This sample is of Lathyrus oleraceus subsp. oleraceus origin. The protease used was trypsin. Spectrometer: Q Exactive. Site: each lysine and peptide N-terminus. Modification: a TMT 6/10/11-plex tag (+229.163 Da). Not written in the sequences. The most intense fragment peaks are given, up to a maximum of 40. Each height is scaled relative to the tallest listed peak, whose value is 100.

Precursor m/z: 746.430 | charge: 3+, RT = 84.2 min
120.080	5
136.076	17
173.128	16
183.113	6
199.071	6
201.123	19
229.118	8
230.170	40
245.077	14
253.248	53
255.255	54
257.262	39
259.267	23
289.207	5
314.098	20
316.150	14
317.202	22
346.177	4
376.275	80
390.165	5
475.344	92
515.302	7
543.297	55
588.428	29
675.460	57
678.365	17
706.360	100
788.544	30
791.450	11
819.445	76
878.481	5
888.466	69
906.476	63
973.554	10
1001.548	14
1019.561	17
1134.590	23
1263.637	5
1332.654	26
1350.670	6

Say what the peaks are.
m/z 376.275: y1
m/z 475.344: y2
m/z 588.428: y3
m/z 675.460: y4
m/z 788.544: y5
m/z 317.202: b1
m/z 543.297: b3
m/z 706.360: b4
m/z 819.445: b5
m/z 906.476: b6
m/z 1019.561: b7
m/z 1134.590: b8
m/z 1263.637: b9
m/z 1350.670: b10
m/z 888.466: b6-H2O
m/z 1001.548: b7-H2O
m/z 1332.654: b10-H2O
m/z 289.207: a1
m/z 515.302: a3
m/z 678.365: a4
m/z 791.450: a5
m/z 878.481: a6
m/z 173.128: internal LS-CO
m/z 183.113: internal LS-H2O
m/z 201.123: internal LS
m/z 229.118: internal LN[+0.9840]
m/z 245.077: internal N[+0.9840]E
m/z 316.150: internal SLN[+0.9840]
m/z 390.165: internal PEY
m/z 136.076: imm. Y
m/z 230.170: whole tag

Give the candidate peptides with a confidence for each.
1. SPEYLSLN[+0.9840]ESVISLVK: confident

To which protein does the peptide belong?
Protein DJ-1 D (KIW84_054138, A0A9D4WV12, Pisum sativum), residues 284 to 299.

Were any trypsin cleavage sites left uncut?
Count: 0.